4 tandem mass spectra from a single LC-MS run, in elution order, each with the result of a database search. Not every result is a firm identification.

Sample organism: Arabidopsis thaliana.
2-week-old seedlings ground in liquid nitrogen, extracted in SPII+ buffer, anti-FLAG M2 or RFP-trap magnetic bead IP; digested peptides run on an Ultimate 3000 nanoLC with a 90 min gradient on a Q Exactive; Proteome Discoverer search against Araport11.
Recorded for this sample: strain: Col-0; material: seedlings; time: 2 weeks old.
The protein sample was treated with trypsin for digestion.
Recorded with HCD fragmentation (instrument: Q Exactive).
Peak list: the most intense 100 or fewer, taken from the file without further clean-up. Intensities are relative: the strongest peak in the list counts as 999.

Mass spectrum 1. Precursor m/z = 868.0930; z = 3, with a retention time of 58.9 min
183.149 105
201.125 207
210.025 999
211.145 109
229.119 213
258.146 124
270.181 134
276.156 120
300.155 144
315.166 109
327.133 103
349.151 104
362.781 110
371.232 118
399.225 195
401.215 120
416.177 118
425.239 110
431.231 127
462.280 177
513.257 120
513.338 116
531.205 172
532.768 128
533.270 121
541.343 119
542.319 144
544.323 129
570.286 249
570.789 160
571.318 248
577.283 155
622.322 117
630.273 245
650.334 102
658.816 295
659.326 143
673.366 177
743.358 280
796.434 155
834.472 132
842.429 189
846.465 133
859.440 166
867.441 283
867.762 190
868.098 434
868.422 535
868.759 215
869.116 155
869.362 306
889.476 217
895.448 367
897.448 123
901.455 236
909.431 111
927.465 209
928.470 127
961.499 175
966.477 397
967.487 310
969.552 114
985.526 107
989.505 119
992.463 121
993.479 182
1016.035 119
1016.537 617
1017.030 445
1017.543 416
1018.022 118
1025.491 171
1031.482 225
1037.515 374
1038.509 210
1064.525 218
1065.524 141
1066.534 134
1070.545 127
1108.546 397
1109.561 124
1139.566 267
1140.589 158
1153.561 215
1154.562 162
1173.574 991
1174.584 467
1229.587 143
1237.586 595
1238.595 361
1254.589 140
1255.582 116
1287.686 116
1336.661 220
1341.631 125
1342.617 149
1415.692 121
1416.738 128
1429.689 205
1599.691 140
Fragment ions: 416.177 y4; 531.205 y5 +D; 630.273 y6 +V; 743.358 y7 +I; 842.429 y8 +V; 989.505 y9 +F; 1173.574 y11 +PS; 571.318 b5; 796.434 b8 +PGA; 1025.491 b10 +ND; 513.257 b10^2; 1153.561 b11 +Q; 577.283 b11^2; 658.816 b12^2 +Y; 1429.689 b13 +L; 868.098 precursor^3; 431.231 int PSFV; 1154.562 b11 13C; 1174.584 y11 13C
Sequence: TLRAEPGANDQYLPSFVIVDDN[Ammonia-loss]GK [0.70]

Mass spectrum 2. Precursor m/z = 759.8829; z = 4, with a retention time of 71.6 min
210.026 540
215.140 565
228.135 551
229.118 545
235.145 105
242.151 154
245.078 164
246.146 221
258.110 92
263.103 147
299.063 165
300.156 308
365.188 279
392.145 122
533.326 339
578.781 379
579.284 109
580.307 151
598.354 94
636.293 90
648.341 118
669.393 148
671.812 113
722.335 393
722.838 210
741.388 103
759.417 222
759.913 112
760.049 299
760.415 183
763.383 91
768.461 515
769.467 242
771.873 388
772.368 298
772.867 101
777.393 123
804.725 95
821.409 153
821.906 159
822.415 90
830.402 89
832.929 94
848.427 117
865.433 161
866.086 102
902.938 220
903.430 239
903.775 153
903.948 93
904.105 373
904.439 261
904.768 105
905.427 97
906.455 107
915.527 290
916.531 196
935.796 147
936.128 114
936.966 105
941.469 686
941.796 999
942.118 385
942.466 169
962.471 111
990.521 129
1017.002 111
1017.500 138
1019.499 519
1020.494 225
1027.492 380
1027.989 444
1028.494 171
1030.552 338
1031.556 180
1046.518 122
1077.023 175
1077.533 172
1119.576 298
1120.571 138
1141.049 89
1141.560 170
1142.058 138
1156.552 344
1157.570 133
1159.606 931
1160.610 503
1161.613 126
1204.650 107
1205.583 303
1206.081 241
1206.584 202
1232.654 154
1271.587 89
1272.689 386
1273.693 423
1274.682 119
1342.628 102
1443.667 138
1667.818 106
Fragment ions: no ion series assigned
Sequence: unassigned

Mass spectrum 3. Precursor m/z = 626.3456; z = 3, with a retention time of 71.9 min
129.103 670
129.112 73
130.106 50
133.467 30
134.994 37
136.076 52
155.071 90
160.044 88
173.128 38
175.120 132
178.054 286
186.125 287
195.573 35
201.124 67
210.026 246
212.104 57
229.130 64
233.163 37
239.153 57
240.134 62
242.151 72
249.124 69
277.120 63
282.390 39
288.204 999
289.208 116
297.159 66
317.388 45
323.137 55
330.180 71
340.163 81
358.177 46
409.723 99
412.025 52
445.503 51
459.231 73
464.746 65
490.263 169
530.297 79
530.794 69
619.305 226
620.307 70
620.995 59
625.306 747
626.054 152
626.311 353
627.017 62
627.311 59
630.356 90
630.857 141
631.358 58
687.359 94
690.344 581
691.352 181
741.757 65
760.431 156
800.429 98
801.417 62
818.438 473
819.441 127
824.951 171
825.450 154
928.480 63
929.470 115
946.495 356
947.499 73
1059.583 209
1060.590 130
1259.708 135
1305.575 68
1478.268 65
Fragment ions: 175.120 y1 +R; 288.204 y2 +L; 490.263 y4 +SD; 619.305 y5 +E; 690.344 y6 +A; 946.495 y8 +QK; 1259.708 y11 +SII; 630.356 y11^2; 760.431 y13^2 +FL; 824.951 y14^2 +E; 229.130 b2 +[Carbamyl]-GK; 358.177 b3 +E; 818.438 b7; 409.723 b7^2; 1059.583 b9 +IQ; 530.297 b9^2; 928.480 y8-H2O; 929.470 y8-NH3; 464.746 y8-H2O^2; 212.104 b2-NH3; 340.163 b3-H2O; 687.359 b6-H2O; 800.429 b7-H2O; 801.417 b7-NH3; 330.180 a3; 173.128 int LS-CO; 201.124 int LS; 242.151 int IQ; 249.124 int EF-CO; 277.120 int EF; 289.208 y2 13C; 530.794 b9^2 13C; 620.307 y5 13C; 691.352 y6 13C; 819.441 b7 13C; 825.450 y14^2 13C; 947.499 y8 13C; 1060.590 b9 13C
Sequence: [Carbamyl]-GKEFLSIIQKAESDLR [0.50]; else GK[Carbamyl]EFLSIIQKAESDLR [0.35]

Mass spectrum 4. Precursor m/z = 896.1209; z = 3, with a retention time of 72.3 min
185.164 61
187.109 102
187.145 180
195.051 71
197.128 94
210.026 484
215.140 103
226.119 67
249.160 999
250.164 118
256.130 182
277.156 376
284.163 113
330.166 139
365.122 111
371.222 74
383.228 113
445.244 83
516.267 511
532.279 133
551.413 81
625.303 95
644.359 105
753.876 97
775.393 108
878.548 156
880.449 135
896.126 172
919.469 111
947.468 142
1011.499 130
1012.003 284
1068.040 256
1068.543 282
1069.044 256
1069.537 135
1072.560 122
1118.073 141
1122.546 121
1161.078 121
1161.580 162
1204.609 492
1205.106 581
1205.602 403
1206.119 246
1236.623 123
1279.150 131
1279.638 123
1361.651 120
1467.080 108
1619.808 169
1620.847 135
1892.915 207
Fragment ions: 516.267 y5; 644.359 y6 +K; 775.393 y7 +M; 1361.651 y12; 880.449 y15^2 +ELR; 1011.499 y17^2 +FD; 1068.040 y18^2 +L; 1161.078 y20^2 +SV; 1204.609 y21^2 +S; 277.156 b2 +YL; 532.279 b5-H2O; 1892.915 b16-NH3; 1012.003 b17-H2O^2; 249.160 a2; 187.109 int SV; 197.128 int PV; 284.163 int PVS; 383.228 int PVSV; 250.164 a2 13C; 1068.543 y18^2 13C; 1069.044 y18^2 13C2; 1069.537 y18^2 13C3; 1161.580 y20^2 13C; 1205.106 y21^2 13C; 1205.602 y21^2 13C2
Sequence: YLSSVLFDELRKEAEEMKPVSVD with an M+2 precursor [0.90]